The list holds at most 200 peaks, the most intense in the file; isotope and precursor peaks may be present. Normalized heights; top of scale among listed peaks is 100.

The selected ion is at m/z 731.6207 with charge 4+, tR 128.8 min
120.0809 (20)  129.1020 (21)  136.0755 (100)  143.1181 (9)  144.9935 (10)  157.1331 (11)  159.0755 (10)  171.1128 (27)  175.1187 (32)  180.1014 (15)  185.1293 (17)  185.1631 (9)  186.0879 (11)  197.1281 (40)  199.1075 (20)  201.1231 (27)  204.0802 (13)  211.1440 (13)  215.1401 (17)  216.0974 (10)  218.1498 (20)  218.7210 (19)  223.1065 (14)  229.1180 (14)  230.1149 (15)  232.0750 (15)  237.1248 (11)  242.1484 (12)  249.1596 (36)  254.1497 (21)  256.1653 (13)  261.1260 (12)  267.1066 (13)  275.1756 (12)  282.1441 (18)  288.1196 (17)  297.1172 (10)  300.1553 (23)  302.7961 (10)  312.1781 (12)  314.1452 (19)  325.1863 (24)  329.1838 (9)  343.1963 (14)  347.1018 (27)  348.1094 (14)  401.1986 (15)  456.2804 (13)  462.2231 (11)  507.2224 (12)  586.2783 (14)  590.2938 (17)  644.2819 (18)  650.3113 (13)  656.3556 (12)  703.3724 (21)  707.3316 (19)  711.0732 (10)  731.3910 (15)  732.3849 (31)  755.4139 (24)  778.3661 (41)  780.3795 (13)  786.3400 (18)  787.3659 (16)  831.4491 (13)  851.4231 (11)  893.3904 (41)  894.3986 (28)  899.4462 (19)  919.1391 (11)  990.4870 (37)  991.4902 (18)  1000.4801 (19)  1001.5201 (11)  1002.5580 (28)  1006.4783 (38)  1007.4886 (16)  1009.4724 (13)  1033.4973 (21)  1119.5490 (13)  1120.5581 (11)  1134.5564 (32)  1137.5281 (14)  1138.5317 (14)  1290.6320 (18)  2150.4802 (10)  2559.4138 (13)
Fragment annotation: 218.1498 = y2 +AK | 507.2224 = y4 +C[+57.0215]E | 644.2819 = y5 +H | 899.4462 = y8 +LAA | 1000.4801 = y9 +T | 1137.5281 = y10 +H | 590.2938 = b5 | 703.3724 = b6 +L | 990.4870 = b9 +TAD | 129.1020 = y1-H2O | 201.1231 = y2-NH3 | 329.1838 = y3-H2O | 1119.5490 = y10-H2O | 249.1596 = a2 | 256.1653 = int IAA | 288.1196 = int TAD | 300.1553 = int ADI | 314.1452 = int QGQ | 325.1863 = int QLT-H2O | 343.1963 = int QLT | 136.0755 = imm(Y) | 991.4902 = b9 13C | 1120.5581 = y10-H2O 13C | 1138.5317 = y10 13C
Call: YLQGQLTADIAALPTTEHTLAAHC[+57.0215]EAK
Confidence: 90%
Modifications: carbamidomethylation on C24
Chemical formula: C127H203N35O42S
Precursor error: -0.3 ppm
Bond coverage: 9 of 26
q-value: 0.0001
Protein match: tRNA-modifying protein YgfZ (PMI2017, B4F0N5)
Position in protein: 40-66
Precursor neutral mass: 2922.454 Da
Residues the ladder does not order: Y1-Q5, T7-D9, I10-E17, L20-A22, C24-E25, A26-K27

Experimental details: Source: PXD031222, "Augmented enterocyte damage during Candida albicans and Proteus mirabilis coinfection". Species listed for the study: Candida albicans and Proteus mirabilis HI4320. The proteins were cleaved with trypsin. Instrument = Q Exactive HF.